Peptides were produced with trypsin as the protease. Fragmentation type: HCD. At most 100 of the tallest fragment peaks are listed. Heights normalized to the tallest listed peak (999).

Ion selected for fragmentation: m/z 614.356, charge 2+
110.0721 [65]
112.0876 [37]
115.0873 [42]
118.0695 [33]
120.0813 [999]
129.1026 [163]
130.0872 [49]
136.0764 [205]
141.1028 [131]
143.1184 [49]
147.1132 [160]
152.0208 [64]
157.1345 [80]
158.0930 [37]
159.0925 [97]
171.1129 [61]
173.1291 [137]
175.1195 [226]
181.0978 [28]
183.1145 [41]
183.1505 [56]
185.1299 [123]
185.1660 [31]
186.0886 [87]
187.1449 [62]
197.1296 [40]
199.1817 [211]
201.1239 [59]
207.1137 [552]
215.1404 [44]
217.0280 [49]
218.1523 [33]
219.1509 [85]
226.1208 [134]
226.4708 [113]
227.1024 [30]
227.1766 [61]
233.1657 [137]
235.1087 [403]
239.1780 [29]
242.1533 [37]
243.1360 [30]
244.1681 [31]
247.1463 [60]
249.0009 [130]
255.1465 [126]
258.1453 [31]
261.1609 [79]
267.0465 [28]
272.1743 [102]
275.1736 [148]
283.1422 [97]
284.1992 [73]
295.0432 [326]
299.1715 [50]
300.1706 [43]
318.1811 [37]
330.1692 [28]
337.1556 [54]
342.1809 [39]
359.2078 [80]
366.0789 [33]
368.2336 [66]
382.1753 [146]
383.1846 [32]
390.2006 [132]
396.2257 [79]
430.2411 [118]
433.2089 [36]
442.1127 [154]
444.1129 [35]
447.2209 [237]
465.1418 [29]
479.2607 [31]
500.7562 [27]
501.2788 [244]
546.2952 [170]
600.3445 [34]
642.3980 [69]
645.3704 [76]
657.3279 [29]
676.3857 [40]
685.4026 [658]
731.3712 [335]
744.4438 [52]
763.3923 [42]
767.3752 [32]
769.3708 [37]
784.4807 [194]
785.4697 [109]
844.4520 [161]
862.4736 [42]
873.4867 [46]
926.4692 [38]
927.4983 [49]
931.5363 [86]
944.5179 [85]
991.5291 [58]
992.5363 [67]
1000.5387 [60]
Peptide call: ALVAEVVGNLSR (strong)
Mods: none | Chemical formula: C53H94N16O17 | Bond coverage: 7 of 11 | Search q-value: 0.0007 | Neutral mass: 1226.697 Da | Stretches of unproven order: A1-L2, G8-S11
Explained peaks: 175.1195 (y1+), 546.2952 (y5+), 185.1299 (b2+), 944.5179 (y9+), 157.1345 (a2+), 645.3704 (y6+), 284.1992 (b3+), 744.4438 (y7+), 927.4983 (y9-NH3+), 873.4867 (y8+), 158.0930 (y1-NH3+), 112.0876 (imm. R-NH3)